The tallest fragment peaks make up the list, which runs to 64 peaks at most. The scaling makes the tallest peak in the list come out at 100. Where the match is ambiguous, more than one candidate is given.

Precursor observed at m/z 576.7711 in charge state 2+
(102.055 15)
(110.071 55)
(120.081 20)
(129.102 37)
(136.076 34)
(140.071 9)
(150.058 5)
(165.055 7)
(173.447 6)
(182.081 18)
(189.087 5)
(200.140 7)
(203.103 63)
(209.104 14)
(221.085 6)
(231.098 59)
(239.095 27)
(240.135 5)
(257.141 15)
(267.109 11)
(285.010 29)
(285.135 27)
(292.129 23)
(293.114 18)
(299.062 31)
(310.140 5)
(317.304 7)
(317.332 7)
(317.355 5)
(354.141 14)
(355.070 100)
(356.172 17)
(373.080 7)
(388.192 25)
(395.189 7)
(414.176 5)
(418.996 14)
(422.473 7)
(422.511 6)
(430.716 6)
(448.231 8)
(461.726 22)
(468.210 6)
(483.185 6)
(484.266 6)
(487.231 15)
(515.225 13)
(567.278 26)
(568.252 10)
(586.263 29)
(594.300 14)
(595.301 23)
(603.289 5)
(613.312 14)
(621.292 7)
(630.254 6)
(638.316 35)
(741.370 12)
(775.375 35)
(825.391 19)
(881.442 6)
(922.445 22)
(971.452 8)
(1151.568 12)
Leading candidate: TEFHAKEQY
Posterior probability: 0.99
Modifications: none
Theoretical neutral mass: 1151.5247 Da
Explained intensity: 59%
Observed mass: 1151.528 Da
Peak labels: 102.055: immonium E, 110.071: immonium H, 120.081: immonium F, 136.076: immonium Y, 182.081: y1, 200.140: int AK, 203.103: a2, 209.104: int HA, 231.098: b2, 257.141: int FH-CO, 285.135: int FH, 292.129: y2-H2O, 293.114: y2-NH3, 310.140: y2, 356.172: int FHA, 388.192: y6²⁺, 414.176: int EFH, 461.726: y7²⁺, 484.266: int FHAK, 487.231: a4, 515.225: b4, 567.278: y4, 568.252: prec-NH3²⁺, 586.263: b5, 621.292: y5-NH3, 638.316: y5, 775.375: y6, 825.391: b7-H2O, 922.445: y7, 971.452: b8

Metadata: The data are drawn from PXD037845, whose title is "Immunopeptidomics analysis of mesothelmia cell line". Sample from Homo sapiens. Protease treatment was omitted before the peptides were measured. The instrument in this experiment was Orbitrap Fusion.